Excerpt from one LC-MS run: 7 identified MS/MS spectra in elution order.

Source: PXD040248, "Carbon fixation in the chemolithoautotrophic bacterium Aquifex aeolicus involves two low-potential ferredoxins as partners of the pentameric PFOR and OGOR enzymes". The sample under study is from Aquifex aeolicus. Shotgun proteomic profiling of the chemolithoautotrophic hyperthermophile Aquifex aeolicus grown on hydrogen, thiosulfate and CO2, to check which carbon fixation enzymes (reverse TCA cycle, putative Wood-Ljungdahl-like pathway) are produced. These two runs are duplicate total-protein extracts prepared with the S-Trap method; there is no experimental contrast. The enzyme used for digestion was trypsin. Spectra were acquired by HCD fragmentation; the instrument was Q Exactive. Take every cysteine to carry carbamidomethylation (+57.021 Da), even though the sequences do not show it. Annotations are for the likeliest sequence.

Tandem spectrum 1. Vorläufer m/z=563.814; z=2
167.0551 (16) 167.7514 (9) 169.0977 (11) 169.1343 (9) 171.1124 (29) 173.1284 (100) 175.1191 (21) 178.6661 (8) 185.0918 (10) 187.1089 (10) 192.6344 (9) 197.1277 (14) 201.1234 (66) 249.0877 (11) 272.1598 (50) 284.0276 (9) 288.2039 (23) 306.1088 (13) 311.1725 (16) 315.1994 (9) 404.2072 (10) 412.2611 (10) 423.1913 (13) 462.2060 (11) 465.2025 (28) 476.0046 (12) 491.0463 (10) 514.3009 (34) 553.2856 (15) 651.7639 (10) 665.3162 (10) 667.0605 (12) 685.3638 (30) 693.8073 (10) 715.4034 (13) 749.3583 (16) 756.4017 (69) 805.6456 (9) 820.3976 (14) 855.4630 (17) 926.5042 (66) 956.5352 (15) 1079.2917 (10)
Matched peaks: 514.30 y5; 685.36 y7; 756.40 y8; 855.46 y9; 926.50 y10; 201.12 b2; 272.16 b3; 187.11 y2-17; 173.13 a2; 171.11 internal-VA; 311.17 internal-PNV
Candidates:
1. TVAVAGNPNVGK (confidence 90%)
Stretches of unproven order: T1-V2, G6-N7, P8-K12

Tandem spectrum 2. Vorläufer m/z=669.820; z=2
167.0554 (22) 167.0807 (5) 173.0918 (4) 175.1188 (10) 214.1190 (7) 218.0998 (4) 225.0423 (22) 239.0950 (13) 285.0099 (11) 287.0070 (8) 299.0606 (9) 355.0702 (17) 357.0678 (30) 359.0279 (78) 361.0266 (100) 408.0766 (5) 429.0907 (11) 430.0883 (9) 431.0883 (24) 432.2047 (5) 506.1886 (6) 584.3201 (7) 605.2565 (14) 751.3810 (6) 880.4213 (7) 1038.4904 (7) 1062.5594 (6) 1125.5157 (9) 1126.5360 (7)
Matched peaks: 175.12 y1; 751.38 y7; 880.42 y8; 1038.49 y10; 1125.52 y11; 214.12 b2; 432.20 y8-17^2+
Candidates:
1. VNSGTEATM[Oxidation]SAVR (confidence 90%)
Stretches of unproven order: V1-N2, G4-T5, A7-V12

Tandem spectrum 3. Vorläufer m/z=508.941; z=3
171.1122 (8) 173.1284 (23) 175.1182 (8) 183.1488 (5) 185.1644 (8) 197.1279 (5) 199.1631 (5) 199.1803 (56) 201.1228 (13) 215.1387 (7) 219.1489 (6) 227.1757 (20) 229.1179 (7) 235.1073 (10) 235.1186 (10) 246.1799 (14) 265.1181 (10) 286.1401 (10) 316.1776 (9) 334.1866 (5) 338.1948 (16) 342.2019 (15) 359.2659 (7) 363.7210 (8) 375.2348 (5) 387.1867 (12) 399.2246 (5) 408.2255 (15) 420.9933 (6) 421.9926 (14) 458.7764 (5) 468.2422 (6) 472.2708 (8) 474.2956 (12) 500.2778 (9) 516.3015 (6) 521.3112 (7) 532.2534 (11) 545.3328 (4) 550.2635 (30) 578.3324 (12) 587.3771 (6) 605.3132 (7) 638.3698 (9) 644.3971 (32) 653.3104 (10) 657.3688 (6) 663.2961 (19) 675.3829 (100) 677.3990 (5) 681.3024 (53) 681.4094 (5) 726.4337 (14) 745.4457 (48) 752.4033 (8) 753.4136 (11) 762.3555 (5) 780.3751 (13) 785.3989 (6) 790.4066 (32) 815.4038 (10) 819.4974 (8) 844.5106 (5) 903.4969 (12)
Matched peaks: 246.18 y2; 359.27 y3; 474.30 y4; 587.38 y5; 644.40 y6; 745.45 y7; 844.51 y8; 235.12 b2; 334.19 b3; 550.26 b5; 681.30 b6; 780.38 b7; 316.18 b3-18; 532.25 b5-18; 663.30 b6-18; 762.36 b7-18; 653.31 a6; 286.14 internal-GID; 342.20 internal-IDI; 387.19 internal-TGID; 399.22 internal-GIDI
Candidates:
1. HPVSEMVTGIDIVK (confidence 99%)
Stretches of unproven order: H1-P2, S4-E5, V13-K14

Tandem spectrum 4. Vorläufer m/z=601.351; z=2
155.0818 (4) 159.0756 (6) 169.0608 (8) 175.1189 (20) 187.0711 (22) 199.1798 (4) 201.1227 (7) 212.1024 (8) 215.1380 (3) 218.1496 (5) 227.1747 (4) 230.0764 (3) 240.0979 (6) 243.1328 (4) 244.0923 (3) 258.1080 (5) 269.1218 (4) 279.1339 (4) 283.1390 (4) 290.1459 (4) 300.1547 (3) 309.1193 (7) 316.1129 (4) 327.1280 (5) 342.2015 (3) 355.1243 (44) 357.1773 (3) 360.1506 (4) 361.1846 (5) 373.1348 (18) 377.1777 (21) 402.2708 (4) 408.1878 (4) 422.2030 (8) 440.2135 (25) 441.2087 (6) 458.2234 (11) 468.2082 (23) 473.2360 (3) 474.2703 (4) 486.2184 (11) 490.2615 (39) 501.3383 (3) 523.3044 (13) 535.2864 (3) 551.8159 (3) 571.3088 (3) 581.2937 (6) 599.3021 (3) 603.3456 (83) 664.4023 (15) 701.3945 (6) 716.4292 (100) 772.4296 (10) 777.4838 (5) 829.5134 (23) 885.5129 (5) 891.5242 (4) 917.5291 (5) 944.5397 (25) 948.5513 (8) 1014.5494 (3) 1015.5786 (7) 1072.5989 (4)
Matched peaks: 218.15 y2; 402.27 y4; 501.34 y5; 664.40 y6; 777.48 y7; 891.52 y8; 948.55 y9; 523.30 y10^2+; 551.82 y11^2+; 201.12 y2-17; 408.19 b5-17
Candidates:
1. VGPGNIYVALAK (confidence 90%)
Stretches of unproven order: A9-L10, A11-K12

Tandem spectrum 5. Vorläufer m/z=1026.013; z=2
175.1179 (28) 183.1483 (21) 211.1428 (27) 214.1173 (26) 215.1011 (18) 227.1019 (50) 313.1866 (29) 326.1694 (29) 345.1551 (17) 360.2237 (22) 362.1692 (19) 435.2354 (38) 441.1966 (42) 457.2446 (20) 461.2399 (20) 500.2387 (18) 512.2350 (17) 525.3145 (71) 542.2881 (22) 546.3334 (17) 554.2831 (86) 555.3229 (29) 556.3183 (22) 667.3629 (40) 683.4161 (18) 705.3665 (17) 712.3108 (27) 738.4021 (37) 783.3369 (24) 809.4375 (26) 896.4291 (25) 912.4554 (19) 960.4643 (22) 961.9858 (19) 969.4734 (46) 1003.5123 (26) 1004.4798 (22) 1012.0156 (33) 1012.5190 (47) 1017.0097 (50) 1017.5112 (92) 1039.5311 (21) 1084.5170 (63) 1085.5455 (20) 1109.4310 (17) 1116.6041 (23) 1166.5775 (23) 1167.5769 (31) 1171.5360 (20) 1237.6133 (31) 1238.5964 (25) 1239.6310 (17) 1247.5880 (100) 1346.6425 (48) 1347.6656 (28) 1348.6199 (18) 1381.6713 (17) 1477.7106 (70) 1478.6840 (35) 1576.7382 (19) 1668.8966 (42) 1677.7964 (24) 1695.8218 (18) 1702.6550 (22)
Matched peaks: 175.12 y1; 525.31 y5; 1084.52 y10; 1247.59 y11; 1346.64 y12; 1477.71 y13; 1576.74 y14; 1677.80 y15; 969.47 y17^2+; 211.14 b2; 705.37 b6; 960.46 y17-18^2+; 457.24 b4-18; 556.32 b5-18; 183.15 a2; 1017.01 prec-18^2+; 1017.51 prec-17^2+; 362.17 internal-PYT; 461.24 internal-PYTV
Candidates:
1. LPYTVMVYGQMNEPPGVR (confidence 90%)
Stretches of unproven order: G9-E13, P14-V17

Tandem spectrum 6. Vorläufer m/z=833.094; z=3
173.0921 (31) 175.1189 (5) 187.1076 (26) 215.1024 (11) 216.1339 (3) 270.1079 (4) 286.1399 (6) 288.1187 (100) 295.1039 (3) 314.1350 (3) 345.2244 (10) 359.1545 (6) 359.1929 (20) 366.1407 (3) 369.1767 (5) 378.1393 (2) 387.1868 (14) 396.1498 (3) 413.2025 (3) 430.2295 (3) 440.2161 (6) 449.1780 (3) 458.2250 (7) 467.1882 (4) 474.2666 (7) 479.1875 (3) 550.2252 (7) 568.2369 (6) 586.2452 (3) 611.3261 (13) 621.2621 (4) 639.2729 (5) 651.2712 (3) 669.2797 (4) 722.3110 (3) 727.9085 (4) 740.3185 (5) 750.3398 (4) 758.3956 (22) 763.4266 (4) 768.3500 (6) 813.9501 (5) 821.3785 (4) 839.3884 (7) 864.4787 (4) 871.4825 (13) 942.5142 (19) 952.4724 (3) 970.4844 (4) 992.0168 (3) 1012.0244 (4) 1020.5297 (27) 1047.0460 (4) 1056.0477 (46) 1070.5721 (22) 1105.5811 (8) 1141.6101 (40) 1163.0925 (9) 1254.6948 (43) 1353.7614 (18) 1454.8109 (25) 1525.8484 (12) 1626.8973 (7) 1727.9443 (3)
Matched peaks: 175.12 y1; 345.22 y3; 474.27 y4; 611.33 y5; 758.40 y6; 871.48 y7; 942.51 y8; 1070.57 y9; 1141.61 y10; 1254.69 y11; 1353.76 y12; 1454.81 y13; 727.91 y13^2+; 1525.85 y14; 763.43 y14^2+; 1626.90 y15; 813.95 y15^2+; 1727.94 y16; 864.48 y16^2+; 992.02 y19^2+; 1020.53 y20^2+; 1056.05 y21^2+; 1105.58 y22^2+; 1163.09 y23^2+; 173.09 b2; 288.12 b3; 387.19 b4; 458.23 b5; 669.28 b8; 1012.02 y20-17^2+; 1047.05 y21-18^2+; 270.11 b3-18; 369.18 b4-18; 440.22 b5-18; 651.27 b8-18; 359.19 a4; 430.23 a5; 187.11 internal-DV-28; 215.10 internal-DV; 286.14 internal-ADV
Candidates:
1. TADVAGD[Dehydrated]GTTTATVLAQAIFHEGLR (confidence 85%)
Stretches of unproven order: T1-A2, D7-G8, G23-L24

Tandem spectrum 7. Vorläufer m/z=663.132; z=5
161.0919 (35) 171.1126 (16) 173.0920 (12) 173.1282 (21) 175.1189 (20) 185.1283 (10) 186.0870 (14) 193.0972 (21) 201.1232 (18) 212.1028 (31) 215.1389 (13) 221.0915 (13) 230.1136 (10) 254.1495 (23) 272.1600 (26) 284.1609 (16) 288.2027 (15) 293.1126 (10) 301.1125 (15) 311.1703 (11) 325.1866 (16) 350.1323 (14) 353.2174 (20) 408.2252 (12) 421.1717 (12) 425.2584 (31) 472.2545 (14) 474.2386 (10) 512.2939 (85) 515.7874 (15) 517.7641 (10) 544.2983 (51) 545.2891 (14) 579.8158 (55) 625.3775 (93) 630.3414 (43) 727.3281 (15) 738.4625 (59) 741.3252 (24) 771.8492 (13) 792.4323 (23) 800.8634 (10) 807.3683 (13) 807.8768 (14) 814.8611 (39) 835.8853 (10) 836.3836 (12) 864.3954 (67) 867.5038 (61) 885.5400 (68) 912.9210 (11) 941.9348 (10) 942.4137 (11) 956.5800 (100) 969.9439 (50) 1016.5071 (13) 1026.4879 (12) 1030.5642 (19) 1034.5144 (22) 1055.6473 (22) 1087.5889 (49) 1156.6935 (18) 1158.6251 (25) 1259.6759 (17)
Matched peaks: 175.12 y1; 288.20 y2; 425.26 y3; 512.29 y4; 625.38 y5; 738.46 y6; 867.50 y7; 1030.56 y8; 515.79 y8^2+; 1087.59 y9; 544.30 y9^2+; 1158.63 y10; 579.82 y10^2+; 1259.68 y11; 630.34 y11^2+; 792.43 y14^2+; 186.09 b3; 301.11 b4; 741.33 b14^2+; 814.86 b15^2+; 864.40 b16^2+; 912.92 b17^2+; 969.94 b18^2+; 1026.49 b19^2+; 173.09 internal-TA; 173.13 internal-LS-28; 193.10 internal-GY-28; 201.12 internal-LS; 212.10 internal-PN; 215.14 internal-IT; 221.09 internal-GY; 230.11 internal-TAG; 293.11 internal-YE; 311.17 internal-VPN; 325.19 internal-PNI; 350.13 internal-GYE; 421.17 internal-AGYE
Candidates:
1. GGADILHYDVMDGHFVPNITAGYEILSHIR as its M+1 isotope (confidence 99%)
Stretches of unproven order: G1-A3, I5-H14